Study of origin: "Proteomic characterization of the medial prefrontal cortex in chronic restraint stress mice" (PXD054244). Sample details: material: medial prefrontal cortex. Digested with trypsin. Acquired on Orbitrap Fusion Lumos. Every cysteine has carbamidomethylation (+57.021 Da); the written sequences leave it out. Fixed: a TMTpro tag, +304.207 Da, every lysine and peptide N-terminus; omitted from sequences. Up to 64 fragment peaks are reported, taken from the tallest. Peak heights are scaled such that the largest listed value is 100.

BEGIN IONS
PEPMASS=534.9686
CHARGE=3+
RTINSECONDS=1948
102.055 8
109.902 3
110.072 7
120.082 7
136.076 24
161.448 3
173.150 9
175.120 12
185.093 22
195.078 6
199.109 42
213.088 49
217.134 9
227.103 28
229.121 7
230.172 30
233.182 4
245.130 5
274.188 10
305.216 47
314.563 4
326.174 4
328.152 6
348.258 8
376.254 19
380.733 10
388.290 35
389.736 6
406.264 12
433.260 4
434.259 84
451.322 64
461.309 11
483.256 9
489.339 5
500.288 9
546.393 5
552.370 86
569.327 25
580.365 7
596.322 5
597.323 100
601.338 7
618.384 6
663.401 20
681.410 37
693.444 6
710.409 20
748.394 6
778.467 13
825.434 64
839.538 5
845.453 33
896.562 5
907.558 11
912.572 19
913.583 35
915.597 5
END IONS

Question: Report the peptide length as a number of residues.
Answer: Its length is 8 residues.

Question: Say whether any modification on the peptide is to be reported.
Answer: No, none to report.

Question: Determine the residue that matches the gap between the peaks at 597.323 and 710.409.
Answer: Here the gap is 113.086, a match for leucine or isoleucine (L/I) with its residue mass of 113.084.

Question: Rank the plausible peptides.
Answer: EYIDPETK 0.99

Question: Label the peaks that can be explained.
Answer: y1+ at 451.32 | y2+ at 552.37 | y3+ at 681.41 | y4+ at 778.47 | y4++ at 389.74 | b1+ at 434.26 | b2+ at 597.32 | b3+ at 710.41 | b4+ at 825.43 | y3-H2O+ at 663.40 | y4-H2O++ at 380.73 | a1+ at 406.26 | a2+ at 569.33 | internal DP-CO at 185.09 | internal PE-CO at 199.11 | internal DP at 213.09 | internal PE at 227.10 | internal ID at 229.12 | internal IDP at 326.17 | internal PET at 328.15 | imm. E at 102.06 | imm. Y at 136.08 | whole tag at 305.22